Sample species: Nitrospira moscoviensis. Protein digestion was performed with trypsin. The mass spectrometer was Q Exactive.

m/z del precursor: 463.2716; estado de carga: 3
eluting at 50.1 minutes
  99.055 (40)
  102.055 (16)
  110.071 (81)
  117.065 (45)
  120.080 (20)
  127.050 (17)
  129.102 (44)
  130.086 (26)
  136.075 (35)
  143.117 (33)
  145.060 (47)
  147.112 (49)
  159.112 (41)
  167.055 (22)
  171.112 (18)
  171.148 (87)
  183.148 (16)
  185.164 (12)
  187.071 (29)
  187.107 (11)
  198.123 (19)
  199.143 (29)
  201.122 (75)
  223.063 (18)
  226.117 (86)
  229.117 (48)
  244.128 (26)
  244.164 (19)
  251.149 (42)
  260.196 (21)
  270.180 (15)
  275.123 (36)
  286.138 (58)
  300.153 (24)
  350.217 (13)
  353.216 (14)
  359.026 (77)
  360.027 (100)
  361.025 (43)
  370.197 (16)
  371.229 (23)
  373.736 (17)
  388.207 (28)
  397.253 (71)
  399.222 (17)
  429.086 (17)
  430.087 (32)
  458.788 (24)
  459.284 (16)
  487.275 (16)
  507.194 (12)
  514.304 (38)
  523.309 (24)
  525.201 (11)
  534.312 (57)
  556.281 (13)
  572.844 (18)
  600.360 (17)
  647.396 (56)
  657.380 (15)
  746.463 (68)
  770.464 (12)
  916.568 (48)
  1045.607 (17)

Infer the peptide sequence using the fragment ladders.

Precursor at m/z 463.2716 and 3+, hence neutral mass 1386.793 Da.

Series: y; read from: C-terminus; start: water plus a proton (19.018):
y1 147.112: +128.094 = K
y2 260.196: +113.084 = L/I
y3 397.253: +137.057 = H
y4 534.312: +137.059 = H
y5 647.396: +113.084 = L/I
y6 746.463: +99.067 = V
y8 916.568: +170.105 = tentatively A + V, or G + L/I, order unknown
y9 1045.607: +129.039 = E
Mass difference, last y ion to MH+: 342.19 = tentatively R + W, order unknown

b ladder from the N-terminus, baseline proton = 1.007:
b2 145.060: +144.053 = tentatively G + S, order unknown
b3 244.128: +99.068 = V

Joining the ladders at b 244.128 and y 1045.607: 99.07 = V

Sequence with mass gaps: [144.053 Da]VVE[170.105 Da]VLHHLK. Each L may be isoleucine.

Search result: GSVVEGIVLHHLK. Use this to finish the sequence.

144.053 = GS (calculated 144.053)
170.105 = GI (calculated 170.106)
The peptide's calculated mass is 1386.798 Da.

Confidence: 99%
What each peak is: 147.112 is y1+ +K, 260.196 is y2+ +L, 397.253 is y3+ +H, 534.312 is y4+ +H, 647.396 is y5+ +L, 746.463 is y6+ +V, 373.736 is y6++, 916.568 is y8+ +GI, 458.788 is y8++, 1045.607 is y9+ +E, 523.309 is y9++, 572.844 is y10++ +V, 145.060 is b2+ +GS, 244.128 is b3+ +V, 129.102 is y1-H2O+, 130.086 is y1-NH3+, 514.304 is y9-H2O++, 657.380 is y12-NH3++, 127.050 is b2-H2O+, 226.117 is b3-H2O+, 487.275 is b10-H2O++, 117.065 is a2+, 143.117 is int(GI-CO), 159.112 is int(SV-CO), 171.112 is int(GI), 171.148 is int(VV-CO), 187.071 is int(EG), 187.107 is int(SV), 199.143 is int(VV), 201.122 is int(VE-CO), 229.117 is int(VE), 251.149 is int(LH), 270.180 is int(GIV), 275.123 is int(HH), 286.138 is int(VEG), 300.153 is int(EGI), 350.217 is int(VLH), 388.207 is int(LHH), 399.222 is int(VEGI), 102.055 is imm E, 110.071 is imm H